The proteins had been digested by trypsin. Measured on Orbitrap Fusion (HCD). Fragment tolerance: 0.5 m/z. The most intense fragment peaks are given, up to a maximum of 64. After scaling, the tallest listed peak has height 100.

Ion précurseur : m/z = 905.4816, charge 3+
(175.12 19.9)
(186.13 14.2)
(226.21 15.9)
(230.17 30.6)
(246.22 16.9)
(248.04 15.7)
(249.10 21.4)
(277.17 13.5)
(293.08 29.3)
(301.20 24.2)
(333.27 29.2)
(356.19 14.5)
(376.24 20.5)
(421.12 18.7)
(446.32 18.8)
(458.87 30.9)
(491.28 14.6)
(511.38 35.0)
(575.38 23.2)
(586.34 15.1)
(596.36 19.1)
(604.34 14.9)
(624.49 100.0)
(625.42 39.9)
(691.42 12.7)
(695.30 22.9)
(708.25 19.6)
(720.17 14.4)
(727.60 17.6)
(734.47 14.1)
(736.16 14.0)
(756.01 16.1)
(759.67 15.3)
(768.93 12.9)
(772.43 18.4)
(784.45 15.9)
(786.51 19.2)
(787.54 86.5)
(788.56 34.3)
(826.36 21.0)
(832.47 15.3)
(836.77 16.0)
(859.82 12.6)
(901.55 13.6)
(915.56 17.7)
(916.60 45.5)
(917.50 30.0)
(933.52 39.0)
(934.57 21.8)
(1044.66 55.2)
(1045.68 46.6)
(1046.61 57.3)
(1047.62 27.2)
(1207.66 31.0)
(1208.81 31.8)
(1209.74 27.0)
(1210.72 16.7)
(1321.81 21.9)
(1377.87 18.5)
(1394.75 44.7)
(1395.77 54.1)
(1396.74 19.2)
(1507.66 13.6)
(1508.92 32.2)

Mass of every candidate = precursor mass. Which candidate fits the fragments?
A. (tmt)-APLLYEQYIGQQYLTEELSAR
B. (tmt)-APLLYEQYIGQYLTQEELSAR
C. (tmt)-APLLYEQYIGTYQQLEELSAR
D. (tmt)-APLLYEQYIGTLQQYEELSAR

Selected: B, (tmt)-APLLYEQYIGQYLTQEELSAR. b and y ion matches: 17 for A, 19 for B, 16 for C and 16 for D.

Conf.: 99%
Annotation: {"y1 +R": 175.12, "y2 +A": 246.22, "y3 +S": 333.27, "y4 +L": 446.32, "y5 +E": 575.38, "y7 +QE": 832.47, "y8 +T": 933.52, "y9 +L": 1046.61, "y12 +GQY": 1394.75, "b1 +(tmt)-A": 301.20, "b3 +PL": 511.38, "b4 +L": 624.49, "b5 +Y": 787.54, "b6 +E": 916.60, "b6++": 458.87, "b7 +Q": 1044.66, "b8++ +Y": 604.34, "b10 +IG": 1377.87, "y8-H2O": 915.56, "y20++ or b8": 1207.66, "b4 isotope": 625.42, "b5 isotope": 788.56, "b6 isotope": 917.50, "y8 isotope": 934.57, "b7 isotope": 1045.68, "y9 isotope": 1047.62}